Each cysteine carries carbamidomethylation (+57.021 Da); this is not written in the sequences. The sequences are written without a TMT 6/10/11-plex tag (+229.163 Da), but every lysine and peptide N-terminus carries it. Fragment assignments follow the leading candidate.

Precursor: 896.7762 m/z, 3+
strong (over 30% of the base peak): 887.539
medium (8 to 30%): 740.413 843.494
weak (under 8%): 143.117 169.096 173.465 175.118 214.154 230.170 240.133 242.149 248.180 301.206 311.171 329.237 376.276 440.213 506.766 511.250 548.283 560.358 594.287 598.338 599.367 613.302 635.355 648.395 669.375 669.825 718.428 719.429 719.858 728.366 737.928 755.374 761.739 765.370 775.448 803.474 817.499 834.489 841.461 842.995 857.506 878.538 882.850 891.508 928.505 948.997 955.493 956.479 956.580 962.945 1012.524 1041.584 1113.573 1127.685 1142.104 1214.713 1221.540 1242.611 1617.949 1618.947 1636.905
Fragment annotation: b(1) +A 301.206, b(4) +PEA 598.338, b(5) +A 669.375, b(6) +A 740.413, b(7) +T 841.461, b(8) +N 955.493, b(9) +G 1012.524, b(10) +T 1113.573, b(11) +E 1242.611, cleaved tag 230.170
What it could be:
1) APEAAATNGTENVAPAAAEATTTTASA [90%]
Modifications: only the fixed ones
Calculated mass: 2687.3089 Da
Cleavages seen: 9 of 26
Source protein: RRM domain-containing protein (CTHT_0034440, G0S6C7)
Taxon: Chaetomium thermophilum
Observed mass: 2687.307 Da
Stretches of unproven order: P2-A4, N12-A27

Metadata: The sample derives from Thermochaetoides thermophila. Proteolysis was carried out with trypsin. The spectra come from Q Exactive Plus, and fragmentation was by HCD.